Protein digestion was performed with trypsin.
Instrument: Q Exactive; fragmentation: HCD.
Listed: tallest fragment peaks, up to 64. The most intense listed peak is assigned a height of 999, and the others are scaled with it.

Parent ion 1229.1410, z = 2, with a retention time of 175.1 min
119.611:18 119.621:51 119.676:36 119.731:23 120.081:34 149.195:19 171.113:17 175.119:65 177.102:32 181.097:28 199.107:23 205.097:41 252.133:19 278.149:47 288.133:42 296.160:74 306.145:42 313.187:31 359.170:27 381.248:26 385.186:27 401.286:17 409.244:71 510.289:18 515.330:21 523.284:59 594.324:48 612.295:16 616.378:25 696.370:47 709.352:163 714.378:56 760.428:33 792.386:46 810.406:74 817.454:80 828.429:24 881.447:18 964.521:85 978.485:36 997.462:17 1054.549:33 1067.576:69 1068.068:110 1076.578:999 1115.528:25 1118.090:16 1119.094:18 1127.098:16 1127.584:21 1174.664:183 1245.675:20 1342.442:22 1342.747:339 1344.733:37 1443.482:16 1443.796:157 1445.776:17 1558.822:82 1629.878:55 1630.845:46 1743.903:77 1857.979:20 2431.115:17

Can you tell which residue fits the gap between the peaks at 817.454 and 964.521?
For a gap of 147.067, the match is phenylalanine (F), with residue mass 147.068.

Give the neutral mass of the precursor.
Neutral mass: 2456.267 Da; formula: (m/z − 1.00728) × 2.

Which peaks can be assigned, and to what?
120.081: imm F, 171.113: internal-GL, 175.119: y1+, 177.102: a2+, 181.097: internal-TP-H2O, 199.107: internal-TP, 205.097: b2+, 278.149: a3+, 288.133: b3-H2O+, 296.160: internal-TPP, 306.145: b3+, 385.186: b4-H2O+, 401.286: y3+, 409.244: internal-PPTL, 515.330: y5+, 523.284: internal-PPTLN, 594.324: internal-PPTLNA, 612.295: internal-PTLNAD, 616.378: y6+, 696.370: b7-H2O+, 714.378: b7+, 760.428: y8+, 810.406: b8-H2O+, 817.454: y9+, 828.429: b8+, 881.447: b9-H2O+, 964.521: y10+, 997.462: b10-NH3+, 1067.576: y22-H2O++, 1068.068: y22-NH3++, 1076.578: y22++, 1115.528: b11+, 1118.090: y23-H2O++, 1127.098: y23++, 1174.664: y12+, 1342.747: y14+, 1443.796: y15+, 1558.822: y16+, 1743.903: y18+

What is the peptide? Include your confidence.
GFTPPTLNADTPAPIFGGSTGGLLR
Confidence: 99%

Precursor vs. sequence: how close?
That is an error of -1.0 ppm, since the calculated m/z is 1229.1423.

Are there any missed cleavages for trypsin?
Missed sites: 0.

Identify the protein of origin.
Photosystem I reaction center subunit II, chloroplastic (LOC112290159, A0A2K1JKF2), residues 75 to 99; it is shared, with other genes numbering 3.